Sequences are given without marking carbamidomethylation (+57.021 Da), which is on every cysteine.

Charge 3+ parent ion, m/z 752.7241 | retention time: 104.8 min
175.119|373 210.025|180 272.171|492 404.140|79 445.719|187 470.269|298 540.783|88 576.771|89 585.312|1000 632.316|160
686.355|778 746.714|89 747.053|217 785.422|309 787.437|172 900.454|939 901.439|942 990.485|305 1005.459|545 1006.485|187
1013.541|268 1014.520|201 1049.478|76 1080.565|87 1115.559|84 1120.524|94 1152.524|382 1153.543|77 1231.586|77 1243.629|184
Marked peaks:
mz,ion
175.119,y1
585.312,y5
686.355,y6
785.422,y7
900.454,y8
1013.541,y9
1080.565,b10
540.783,b10²⁺
1243.629,b11
746.714,p-H2O³⁺
747.053,p-NH3³⁺
Likeliest peptide: KHITALCQAGYIDVTPNQAR
Probability correct: 0.90
Mods: only the fixed ones; Chemical formula: C97H158N30O30S; Share of listed intensity explained: 48%; Protein: LexA repressor 2 (lexA2, P59479); Position in protein: 45-64; Taxon: Pseudomonas putida

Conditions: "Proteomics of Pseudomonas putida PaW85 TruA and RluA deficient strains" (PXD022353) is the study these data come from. The sample was obtained from Pseudomonas putida KT2440. Conditions of this sample: strain: PaW85 (KT2440 isogenic); material: whole cells; genotype: wild type; medium: M9 glucose + casamino acids; time: mid-log phase. Peptides were generated by digestion with trypsin. Acquisition was done on LTQ Orbitrap XL.